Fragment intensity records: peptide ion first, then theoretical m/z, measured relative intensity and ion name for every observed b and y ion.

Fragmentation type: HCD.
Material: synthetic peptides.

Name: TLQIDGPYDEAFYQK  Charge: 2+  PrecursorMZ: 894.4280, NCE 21
147.113 6 y1+
215.139 11 b2+
275.171 7 y2+
343.198 42 b3+
438.235 15 y3+
456.282 18 b4+
571.309 42 b5+
580.767 3 y9++
585.303 8 y4+
628.330 3 b6+
656.340 6 y5+
723.333 10 y12++
785.383 5 y6+
787.362 70 y13++
843.904 3 y14++
900.410 6 y7+
1132.516 2 b10+
1160.526 19 y9+
1203.553 4 b11+
1217.547 100 y10+
1332.574 53 y11+
1350.621 8 b12+
1445.658 41 y12+
1513.685 5 b13+
1573.717 6 y13+
1641.743 4 b14+

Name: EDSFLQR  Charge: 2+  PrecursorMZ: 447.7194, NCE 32
175.119 45 y1+
245.077 8 b2+
282.169 3 y4++
303.178 61 y2+
416.262 100 y3+
563.330 32 y4+
650.362 50 y5+
765.389 13 y6+

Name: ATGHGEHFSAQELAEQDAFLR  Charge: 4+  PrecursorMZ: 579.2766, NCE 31
173.092 5 b2+
175.119 8 y1+
230.114 1 b3+
288.203 8 y2+
367.172 1 b4+
375.201 1 y6++
418.183 2 b12+++
419.186 1 b8++
435.271 17 y3+
439.722 1 y7++
462.702 3 b9++
498.220 6 b10++
506.309 23 y4+
553.237 3 b6+
562.249 30 b11++
621.336 35 y5+
626.771 100 b12++
627.278 62 b18+++
683.313 30 b13++
690.295 2 b7+
718.831 15 b14++
749.394 22 y6+
783.353 4 b15++
837.364 1 b8+
878.437 11 y7+
924.396 2 b9+
949.474 8 y8+
995.433 3 b10+
1252.534 2 b12+

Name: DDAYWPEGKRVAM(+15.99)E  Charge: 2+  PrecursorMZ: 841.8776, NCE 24
148.060 1 y1+
231.061 4 b2+
295.096 3 y2+
302.098 42 b3+
366.133 2 y3+
465.162 47 b4+
516.761 20 y9++
609.800 36 y10++
621.302 5 y5+
651.241 26 b5+
691.332 11 y11++
726.851 35 y12++
749.397 2 y6+
768.351 6 b13++
784.364 16 y13++
806.419 10 y7+
935.461 3 y8+
1032.514 100 y9+
1218.594 11 y10+
1317.622 1 b11+

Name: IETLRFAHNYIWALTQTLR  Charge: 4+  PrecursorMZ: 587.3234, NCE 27
309.682 7 y5++
366.224 6 y6++
389.251 13 y3+
515.605 8 b12+++
517.309 25 y4+
541.791 10 b9++
610.661 11 b15+++
618.357 48 y5+
623.322 25 b10++
679.864 32 b11++
731.441 10 y6+
772.904 35 b12++
808.423 100 b13++
864.965 11 b14++

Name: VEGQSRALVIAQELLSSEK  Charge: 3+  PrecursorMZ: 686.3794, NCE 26
147.113 6 y1+
229.118 35 b2+
276.155 4 y2+
286.140 2 b3+
363.187 21 y3+
364.688 6 b7++
414.198 1 b4+
421.230 37 b8++
450.219 45 y4+
467.248 16 y8++
470.764 55 b9++
502.767 13 y9++
527.306 37 b10++
559.309 15 y10++
562.825 22 b11++
563.304 41 y5+
608.843 1 y11++
626.854 13 b12++
657.331 2 b6+
676.388 46 y6+
691.375 39 b13++
728.369 10 b7+
747.917 12 b14++
778.954 2 y14++
804.459 2 b15++
805.430 63 y7+
822.470 8 y15++
841.453 45 b8+
915.010 86 y17++
933.489 77 y8+
940.521 100 b9+
979.531 18 y18++
1004.526 78 y9+
1053.605 36 b10+
1117.610 34 y10+
1124.642 19 b11+
1216.678 7 y11+
1252.701 2 b12+

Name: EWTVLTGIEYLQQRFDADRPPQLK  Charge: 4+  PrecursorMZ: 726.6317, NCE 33
147.113 22 y1+
260.197 11 y2+
316.129 18 b2+
417.177 13 b3+
668.681 16 y16+++
706.376 18 y17+++
725.383 67 y18+++
759.066 100 y19+++
796.760 58 y20+++
799.924 28 y13++
856.466 51 y14++
863.466 20 y22+++
937.997 58 y15++
1002.518 96 y16++
1059.061 21 y17++
1087.571 77 y18++
1138.095 70 y19++
1194.637 34 y20++

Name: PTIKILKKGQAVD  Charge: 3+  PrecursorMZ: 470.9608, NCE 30
134.045 52 y1+
199.108 26 b2+
233.113 26 y2+
277.189 4 b5++
312.192 9 b3+
333.731 5 b6++
397.779 4 b7++
429.756 3 y8++
440.287 15 b4+
461.826 4 b8++
550.345 9 y10++
553.371 13 b5+
554.366 19 b10++
589.885 100 b11++
606.887 23 y11++
617.325 9 y6+
639.419 31 b12++
657.411 48 y12++
666.455 9 b6+
745.420 10 y7+
858.504 7 y8+
971.588 8 y9+